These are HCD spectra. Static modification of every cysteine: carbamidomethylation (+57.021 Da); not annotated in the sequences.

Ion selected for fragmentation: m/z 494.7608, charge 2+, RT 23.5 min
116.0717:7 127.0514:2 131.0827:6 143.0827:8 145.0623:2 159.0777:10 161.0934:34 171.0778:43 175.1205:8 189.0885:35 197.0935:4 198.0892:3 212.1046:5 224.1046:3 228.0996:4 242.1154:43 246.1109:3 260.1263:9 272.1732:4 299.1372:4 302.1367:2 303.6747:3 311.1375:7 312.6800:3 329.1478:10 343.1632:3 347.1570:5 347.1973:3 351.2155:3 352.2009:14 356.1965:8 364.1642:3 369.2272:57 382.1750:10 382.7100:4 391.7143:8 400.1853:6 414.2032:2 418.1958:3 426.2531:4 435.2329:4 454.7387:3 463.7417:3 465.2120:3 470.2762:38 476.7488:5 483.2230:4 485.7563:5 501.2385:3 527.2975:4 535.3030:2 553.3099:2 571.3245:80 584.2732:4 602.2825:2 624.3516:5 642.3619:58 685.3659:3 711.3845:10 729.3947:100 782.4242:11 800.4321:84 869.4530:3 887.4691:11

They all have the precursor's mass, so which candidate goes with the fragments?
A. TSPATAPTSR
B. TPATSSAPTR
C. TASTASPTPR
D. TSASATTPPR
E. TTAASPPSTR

Answer D: TSASATTPPR.

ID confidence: confident
Assignments: 131.0827 -> internal SA-CO, 159.0777 -> internal SA, 161.0934 -> a2+, 171.0778 -> b2-H2O+, 175.1205 -> y1+, 189.0885 -> b2+, 228.0996 -> internal SAS-H2O, 242.1154 -> b3-H2O+, 246.1109 -> internal SAS, 260.1263 -> b3+, 272.1732 -> y2+, 312.6800 -> y6-H2O++, 329.1478 -> b4-H2O+, 347.1570 -> b4+, 351.2155 -> y3-H2O+, 352.2009 -> y3-NH3+, 356.1965 -> y7-H2O++, 369.2272 -> y3+, 391.7143 -> y8-H2O++, 400.1853 -> b5-H2O+, 418.1958 -> b5+, 435.2329 -> y9-H2O++, 470.2762 -> y4+, 485.7563 -> precursor-H2O++, 501.2385 -> b6-H2O+, 553.3099 -> y5-H2O+, 571.3245 -> y5+, 602.2825 -> b7-H2O+, 624.3516 -> y6-H2O+, 642.3619 -> y6+, 711.3845 -> y7-H2O+, 729.3947 -> y7+, 782.4242 -> y8-H2O+, 800.4321 -> y8+, 869.4530 -> y9-H2O+, 887.4691 -> y9+